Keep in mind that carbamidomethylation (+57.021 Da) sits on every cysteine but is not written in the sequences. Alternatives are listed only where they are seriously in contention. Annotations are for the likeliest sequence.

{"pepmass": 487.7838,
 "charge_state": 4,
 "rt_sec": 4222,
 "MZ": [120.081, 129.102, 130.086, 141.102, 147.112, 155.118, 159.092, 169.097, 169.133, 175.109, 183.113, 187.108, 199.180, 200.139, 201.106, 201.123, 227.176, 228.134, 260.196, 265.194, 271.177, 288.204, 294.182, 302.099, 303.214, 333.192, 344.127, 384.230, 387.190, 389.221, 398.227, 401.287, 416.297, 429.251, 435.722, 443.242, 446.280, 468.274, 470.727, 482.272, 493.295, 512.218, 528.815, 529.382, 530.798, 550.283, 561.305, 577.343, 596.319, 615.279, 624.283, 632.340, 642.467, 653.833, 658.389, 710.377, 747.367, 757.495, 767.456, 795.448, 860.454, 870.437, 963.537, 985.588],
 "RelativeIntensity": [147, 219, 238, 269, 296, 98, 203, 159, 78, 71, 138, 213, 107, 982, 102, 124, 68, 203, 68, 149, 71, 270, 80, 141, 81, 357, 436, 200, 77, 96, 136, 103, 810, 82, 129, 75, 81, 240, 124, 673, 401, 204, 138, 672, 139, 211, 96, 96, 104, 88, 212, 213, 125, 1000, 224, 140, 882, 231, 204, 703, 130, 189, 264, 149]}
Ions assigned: 147.112 -> y1+, 303.214 -> y2+, 416.297 -> y3+, 529.382 -> y4+, 265.194 -> y4++, 642.467 -> y5+, 757.495 -> y6+, 985.588 -> y8+, 493.295 -> y8++, 528.815 -> y9++, 577.343 -> y10++, 658.389 -> b6+, 795.448 -> b7+, 398.227 -> b7++, 963.537 -> b9+, 482.272 -> b9++, 530.798 -> b10++, 596.319 -> b11++, 653.833 -> b12++, 710.377 -> b13++, 129.102 -> y1-H2O+, 130.086 -> y1-NH3+, 200.139 -> y3-NH3++, 389.221 -> b7-H2O++, 175.109 -> a2+, 767.456 -> a7+, 141.102 -> internal-PA-CO, 169.097 -> internal-PA, 183.113 -> internal-TV-H2O, 199.180 -> internal-LI-CO, 201.123 -> internal-TV, 227.176 -> internal-LI, 344.127 -> internal-PMD, 512.218 -> internal-PAPMD
Top candidate: TTVRLSHPAPMDLILRK
Probability correct: 98%
Chemical formula: C86H150N26O23S; Intensity explained: 66%; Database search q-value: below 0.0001; Source protein: Kinesin-like protein KIF13A isoform X1 (LOC113501815, A0A7E5WDX4); Protein positions: 1277-1293; Protein's organism: Trichoplusia ni; Precursor neutral mass: 1947.106 Da; Residues the ladder does not order: T1-S6

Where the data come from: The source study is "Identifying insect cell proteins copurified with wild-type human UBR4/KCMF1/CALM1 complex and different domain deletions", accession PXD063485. Biological source: Trichoplusia ni. Complexes overexpressed in High Five cells, purified by HisTrap and size-exclusion chromatography; in-solution urea denaturation, DTT/IAA, digestion with trypsin, LysC or AspN (semi-specific N-terminal search); Orbitrap Exploris 480. The sample: strain: High Five cells; material: purified recombinant human UBR4/KCMF1/CALM1 complex with copurified insect proteins; extract: HisTrap affinity and size-exclusion purification. The proteins had been digested by trypsin. The peptide ions were fragmented by HCD; the mass spectrometer was Orbitrap Exploris 480.